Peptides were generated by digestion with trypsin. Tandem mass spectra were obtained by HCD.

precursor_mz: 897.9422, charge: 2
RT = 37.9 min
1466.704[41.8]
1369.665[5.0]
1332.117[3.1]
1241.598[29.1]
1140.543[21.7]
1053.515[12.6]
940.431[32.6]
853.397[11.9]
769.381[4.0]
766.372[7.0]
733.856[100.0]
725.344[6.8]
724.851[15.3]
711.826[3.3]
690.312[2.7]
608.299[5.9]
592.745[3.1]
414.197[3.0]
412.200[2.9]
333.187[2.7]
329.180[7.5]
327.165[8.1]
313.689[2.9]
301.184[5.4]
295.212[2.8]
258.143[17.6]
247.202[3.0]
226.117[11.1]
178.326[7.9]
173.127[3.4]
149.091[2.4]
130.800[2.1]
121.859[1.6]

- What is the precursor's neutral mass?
  Applying (m/z − 1.00728) × 2 yields 1793.870 Da.

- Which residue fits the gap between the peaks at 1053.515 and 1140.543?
  The gap amounts to 87.028; the matching residue is serine (S) at residue mass 87.032.

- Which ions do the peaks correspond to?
  a2 = 173.127; internal-PQ = 226.117; b3 = 258.143; a4 = 301.184; internal-PQT = 327.165; b4 = 329.180; y3 = 333.187; internal-PQTS = 414.197; y6 = 608.299; y15-H2O^2+ = 724.851; b8-NH3 = 725.344; y15^2+ = 733.856; y8 = 766.372; y16^2+ = 769.381; y9 = 853.397; y10 = 940.431; y11 = 1053.515; y12 = 1140.543; y13 = 1241.598; y14 = 1369.665; y15 = 1466.704

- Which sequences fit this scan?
  SLGAPQTSLSSSASTSASR - very high